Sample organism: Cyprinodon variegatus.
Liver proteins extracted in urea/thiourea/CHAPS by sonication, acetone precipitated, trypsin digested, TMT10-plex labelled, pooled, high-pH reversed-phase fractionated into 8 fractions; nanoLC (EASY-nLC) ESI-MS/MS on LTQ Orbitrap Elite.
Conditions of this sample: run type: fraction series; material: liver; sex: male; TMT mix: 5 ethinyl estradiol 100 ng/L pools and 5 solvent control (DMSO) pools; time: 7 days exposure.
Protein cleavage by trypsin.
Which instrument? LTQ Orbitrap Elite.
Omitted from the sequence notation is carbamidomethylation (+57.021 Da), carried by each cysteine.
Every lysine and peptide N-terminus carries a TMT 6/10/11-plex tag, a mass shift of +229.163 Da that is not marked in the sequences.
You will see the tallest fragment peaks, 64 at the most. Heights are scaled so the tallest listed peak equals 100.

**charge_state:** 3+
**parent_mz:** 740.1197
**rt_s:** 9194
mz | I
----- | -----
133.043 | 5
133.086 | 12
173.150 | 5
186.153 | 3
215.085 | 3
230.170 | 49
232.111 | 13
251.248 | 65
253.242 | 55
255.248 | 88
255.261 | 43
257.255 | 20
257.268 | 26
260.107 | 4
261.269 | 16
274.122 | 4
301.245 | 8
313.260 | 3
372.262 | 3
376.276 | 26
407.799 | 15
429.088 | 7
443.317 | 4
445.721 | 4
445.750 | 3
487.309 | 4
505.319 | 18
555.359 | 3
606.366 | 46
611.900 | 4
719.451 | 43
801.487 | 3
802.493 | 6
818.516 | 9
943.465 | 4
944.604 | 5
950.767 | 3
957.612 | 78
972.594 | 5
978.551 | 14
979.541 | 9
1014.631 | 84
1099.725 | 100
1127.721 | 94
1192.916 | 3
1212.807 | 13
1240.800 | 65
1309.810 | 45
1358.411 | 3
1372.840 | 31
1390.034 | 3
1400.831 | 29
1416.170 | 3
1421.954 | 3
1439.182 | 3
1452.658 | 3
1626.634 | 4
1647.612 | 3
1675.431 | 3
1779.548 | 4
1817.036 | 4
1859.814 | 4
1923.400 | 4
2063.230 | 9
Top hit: VKGVDGLLCVLTEK
Confidence in the match: 0.99
Modifications: only the fixed ones; Elemental formula: C91[13C]12H179N20[15N]3O27S; Monoisotopic mass: 2217.3375 Da; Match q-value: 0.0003; Protein: Glyoxylate reductase/hydroxypyruvate reductase (A0A3Q2GP95); Position in protein: 79-92; Order not fixed by the main ion series: V1-G3, V4-D5
Fragment matches: 376.276 y1; 505.319 y2; 606.366 y3; 719.451 y4; 818.516 y5; 978.551 y6; 372.262 b3++; 957.612 b5; 1014.631 b6; 1127.721 b7; 1240.800 b8; 1400.831 b9; 487.309 y2-H2O; 801.487 y5-NH3; 555.359 b7-H2O++; 611.900 b8-H2O++; 301.245 a1; 1099.725 a7; 1212.807 a8; 1372.840 a9; 232.111 CV-CO internal; 260.107 CV internal; 274.122 LC internal; 133.043 imm C(cam); 230.170 intact tag